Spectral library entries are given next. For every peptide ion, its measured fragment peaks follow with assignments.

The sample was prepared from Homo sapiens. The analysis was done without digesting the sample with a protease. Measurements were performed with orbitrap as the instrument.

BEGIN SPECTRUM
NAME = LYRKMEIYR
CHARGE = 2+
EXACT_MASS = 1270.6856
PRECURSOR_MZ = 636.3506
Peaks
(1271.688 100%) [precursor]
(978.518 16%) [y7-NH3]
(839.444 15%) [y6]
(821.433 15%) [b6]
(175.119 13%) [y1]
(1254.665 12%)
(136.076 12%) [immonium Y]
(1069.587 11%) [a8]
(129.102 8%)
(1141.578 8%) [y8-NH3]
(711.350 8%) [y5]
(249.160 7%) [a2]
(451.266 5%) [y3]
(934.517 5%) [b7]
(793.439 5%) [a6]
(133.086 5%)
(782.490 4%)
(1097.582 4%) [b8]
(473.319 4%)
(713.467 4%)
(453.765 4%)
(1236.650 4%)
(184.073 3%)
(1115.593 3%)
(906.521 3%) [a7]
(580.308 3%) [y4]
(112.087 3%) [immonium R-NH3]
(303.145 3%)
(158.092 3%) [y1-NH3]
(321.156 3%) [y2-NH3]
(804.407 3%) [b6-NH3]
(433.256 2%) [b3]
(115.087 2%)
(1114.601 2%)
(203.079 2%)
(268.177 2%)
(277.155 2%) [b2]
(206.092 2%)
(155.070 1%)
(120.081 1%)
END SPECTRUM
Confidence: 0.99

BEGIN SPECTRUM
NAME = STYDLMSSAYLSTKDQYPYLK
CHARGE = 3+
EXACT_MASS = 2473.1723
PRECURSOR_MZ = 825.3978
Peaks
(136.076 100%) [immonium Y]
(129.102 64%) [y1-H2O]
(110.071 40%)
(120.081 36%)
(520.313 23%) [y4]
(1242.637 21%) [y10]
(116.071 20%)
(189.087 17%) [b2]
(279.098 15%) [internal YD]
(161.092 14%) [a2]
(143.082 13%)
(159.092 13%)
(261.124 11%) [internal YP]
(265.164 10%)
(1355.725 10%) [y11]
(201.123 9%) [internal LS]
(147.113 9%) [y1]
(229.119 8%) [internal DL]
(926.459 8%) [y7]
(260.197 8%) [y2]
(237.124 8%)
(233.129 8%) [internal YP-CO]
(309.155 7%)
(367.139 7%)
(251.103 7%) [internal YD-CO]
(215.139 7%)
(211.144 7%)
(183.149 7%)
(2474.353 6%)
(467.177 6%) [b4]
(228.098 6%)
(1518.786 6%) [y12]
(130.086 6%) [y1-NH3]
(207.113 6%)
(169.134 6%)
(841.517 5%)
(1763.893 5%) [y15]
(1155.606 5%) [y9]
(1054.558 5%) [y8]
(259.123 5%)
END SPECTRUM
Confidence: 0.99

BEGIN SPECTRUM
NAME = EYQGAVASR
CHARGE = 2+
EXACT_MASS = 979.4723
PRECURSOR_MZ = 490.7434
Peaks
(136.076 100%) [immonium Y]
(560.315 50%) [y6]
(129.102 24%)
(110.071 24%)
(247.108 22%)
(265.119 21%) [a2]
(702.233 20%)
(688.373 20%) [y7]
(671.347 17%) [y7-NH3]
(333.188 16%) [y3]
(720.243 16%)
(175.119 14%) [y1]
(799.285 11%)
(619.196 11%)
(432.256 9%) [y4]
(670.362 9%) [y7-H2O]
(503.294 9%) [y5]
(171.113 8%) [internal AV]
(275.103 8%) [b2-H2O]
(147.044 8%)
(601.185 7%)
(364.628 7%)
(840.977 7%)
(119.049 7%)
(409.152 6%)
(420.254 6%)
(199.108 6%)
(233.128 6%)
(817.296 6%)
(239.114 6%)
(692.250 6%)
(187.108 6%)
(145.097 6%)
(309.156 5%)
(746.259 5%)
(316.162 5%) [y3-NH3]
(262.152 5%) [y2]
(173.092 5%)
(460.182 5%) [b4-H2O]
(403.161 5%) [b3-H2O]
END SPECTRUM
Confidence: 0.99